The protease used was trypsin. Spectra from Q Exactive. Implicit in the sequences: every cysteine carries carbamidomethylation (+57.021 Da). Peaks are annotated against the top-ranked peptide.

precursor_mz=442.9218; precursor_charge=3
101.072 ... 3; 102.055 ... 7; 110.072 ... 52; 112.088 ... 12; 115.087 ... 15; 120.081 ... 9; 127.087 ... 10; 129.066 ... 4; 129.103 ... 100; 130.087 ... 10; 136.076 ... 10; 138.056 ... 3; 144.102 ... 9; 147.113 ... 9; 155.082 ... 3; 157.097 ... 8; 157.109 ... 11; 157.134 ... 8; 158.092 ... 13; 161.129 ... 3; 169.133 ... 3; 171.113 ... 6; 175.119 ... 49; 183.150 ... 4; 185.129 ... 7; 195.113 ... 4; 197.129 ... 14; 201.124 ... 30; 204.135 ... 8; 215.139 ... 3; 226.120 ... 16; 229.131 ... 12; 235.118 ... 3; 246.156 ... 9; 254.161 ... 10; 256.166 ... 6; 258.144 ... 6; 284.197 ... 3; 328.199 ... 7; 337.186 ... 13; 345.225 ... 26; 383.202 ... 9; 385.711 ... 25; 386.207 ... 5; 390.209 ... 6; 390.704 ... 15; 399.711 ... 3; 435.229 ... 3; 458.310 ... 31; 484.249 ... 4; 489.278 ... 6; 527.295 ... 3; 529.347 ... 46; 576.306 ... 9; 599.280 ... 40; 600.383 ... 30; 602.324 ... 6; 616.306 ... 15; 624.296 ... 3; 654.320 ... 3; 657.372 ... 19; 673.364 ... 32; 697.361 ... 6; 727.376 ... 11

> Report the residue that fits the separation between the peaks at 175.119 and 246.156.
Difference 71.037, in line with alanine (A) (residue mass 71.037).

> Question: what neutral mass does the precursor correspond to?
Subtract 1.00728 from the m/z and multiply the result by 3: 1325.744 Da.

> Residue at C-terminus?
Arginine, symbol R.

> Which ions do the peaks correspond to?
102.055 imm E
112.088 imm R-17
157.109 y1-18
158.092 y1-17
175.119 y1
229.131 y2-17
246.156 y2
254.161 b2
256.166 int. AAI
284.197 int. AIV
328.199 y3-17
345.225 y3
383.202 b3
386.207 int. DKAA
390.704 b7-18(2+)
399.711 b7(2+)
435.229 b8(2+)
458.310 y4
484.249 b4
529.347 y5
599.280 b5
600.383 y6
727.376 b6

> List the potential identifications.
1. RPETDKAAIVAR 99%

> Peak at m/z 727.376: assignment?
The identity of the m/z 727.376 peak is b6: the first 6 residues (RPETDK), charge 1+.